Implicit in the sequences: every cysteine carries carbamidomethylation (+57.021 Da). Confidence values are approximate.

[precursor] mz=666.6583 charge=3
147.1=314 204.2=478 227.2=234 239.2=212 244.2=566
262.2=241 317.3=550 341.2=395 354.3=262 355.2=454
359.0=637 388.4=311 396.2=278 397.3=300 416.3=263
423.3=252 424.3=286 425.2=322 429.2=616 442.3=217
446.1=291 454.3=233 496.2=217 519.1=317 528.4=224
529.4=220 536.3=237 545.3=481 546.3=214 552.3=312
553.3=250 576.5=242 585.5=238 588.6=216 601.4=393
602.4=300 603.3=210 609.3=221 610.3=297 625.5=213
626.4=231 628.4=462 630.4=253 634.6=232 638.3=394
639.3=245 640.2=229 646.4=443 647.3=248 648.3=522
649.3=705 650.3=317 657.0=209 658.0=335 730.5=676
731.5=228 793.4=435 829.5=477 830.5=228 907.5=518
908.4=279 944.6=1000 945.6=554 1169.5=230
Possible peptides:
1. SRSDVTM[Oxidation]NFDVENAVLGK - 99%
Theoretical neutral mass: 1996.9524 Da | Mass error: +0.3 ppm | Bonds covered: 14 of 17 | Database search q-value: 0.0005 | Order not shown by the fragments: S1-R2, S3-D4, N13-A14
Annotation: y1 = 147.1, y2 = 204.2, b2-NH3 = 227.2, b2 = 244.2, y3 = 317.3, b7++ = 397.3, y4 = 416.3, b4-NH3 = 429.2, b4 = 446.1, b8++ = 454.3, b5 = 545.3, b10-H2O++ = 576.5, b10++ = 585.5, y6 = 601.4, b6-H2O = 628.4, b6 = 646.4, b6 M+1 = 647.3, y7 = 730.5, y7 M+1 = 731.5, b7 = 793.4, y8 = 829.5, y8 M+1 = 830.5, b8 = 907.5, b8 M+1 = 908.4, y9 = 944.6, y9 M+1 = 945.6, b10 = 1169.5

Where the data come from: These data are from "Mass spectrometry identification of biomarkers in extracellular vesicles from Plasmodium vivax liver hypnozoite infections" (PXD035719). Sample details: material: plasma extracellular vesicles. Cleaved with trypsin. Fragment spectra were generated by HCD and measured on Orbitrap Fusion Lumos. Fragment masses are of low resolution, good to about 0.5 m/z.